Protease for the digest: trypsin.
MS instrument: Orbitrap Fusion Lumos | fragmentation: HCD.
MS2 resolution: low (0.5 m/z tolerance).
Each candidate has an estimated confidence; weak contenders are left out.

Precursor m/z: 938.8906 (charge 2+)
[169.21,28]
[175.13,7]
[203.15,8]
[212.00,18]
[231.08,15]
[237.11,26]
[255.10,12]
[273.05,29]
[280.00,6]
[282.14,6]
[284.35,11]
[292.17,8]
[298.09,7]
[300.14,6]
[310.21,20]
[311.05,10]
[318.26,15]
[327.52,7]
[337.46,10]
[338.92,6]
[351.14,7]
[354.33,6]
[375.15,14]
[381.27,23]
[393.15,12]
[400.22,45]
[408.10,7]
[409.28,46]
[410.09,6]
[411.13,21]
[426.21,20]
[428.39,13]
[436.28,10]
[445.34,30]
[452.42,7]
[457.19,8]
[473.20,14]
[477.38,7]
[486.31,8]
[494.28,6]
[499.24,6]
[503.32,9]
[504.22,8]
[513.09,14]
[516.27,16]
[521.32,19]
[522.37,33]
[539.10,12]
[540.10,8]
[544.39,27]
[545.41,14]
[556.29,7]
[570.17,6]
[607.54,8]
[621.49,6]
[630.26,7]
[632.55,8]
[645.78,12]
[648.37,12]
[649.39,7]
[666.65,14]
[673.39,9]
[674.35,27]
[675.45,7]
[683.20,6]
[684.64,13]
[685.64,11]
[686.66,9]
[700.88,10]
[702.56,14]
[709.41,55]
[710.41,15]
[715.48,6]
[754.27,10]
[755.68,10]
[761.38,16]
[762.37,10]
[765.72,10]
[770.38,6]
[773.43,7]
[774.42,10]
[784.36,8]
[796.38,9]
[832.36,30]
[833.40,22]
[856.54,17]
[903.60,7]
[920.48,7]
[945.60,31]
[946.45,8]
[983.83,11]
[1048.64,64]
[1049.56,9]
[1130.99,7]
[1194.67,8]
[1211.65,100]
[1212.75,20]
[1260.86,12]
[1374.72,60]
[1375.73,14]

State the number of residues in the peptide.
18 amino acid residues.

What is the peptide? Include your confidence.
DDSGQYYCIASNDAGAAR (99%)

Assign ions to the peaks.
175.13 [y1], 203.15 [a2], 231.08 [b2], 300.14 [b3-H2O], 318.26 [b3], 375.15 [b4], 445.34 [y5], 486.31 [b5-NH3], 503.32 [b5], 648.37 [b6-H2O], 674.35 [y7], 675.45 [y7 isotope], 761.38 [y8], 762.37 [y8 isotope], 832.36 [y9], 945.60 [y10], 946.45 [y10 isotope], 1048.64 [y11], 1049.56 [y11 isotope], 1211.65 [y12], 1212.75 [y12 isotope], 1374.72 [y13], 1375.73 [y13 isotope]

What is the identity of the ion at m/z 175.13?
m/z: 175.13 | Ion: y1 | Description: the last residue (R), charge 1+

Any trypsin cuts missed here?
Zero missed sites.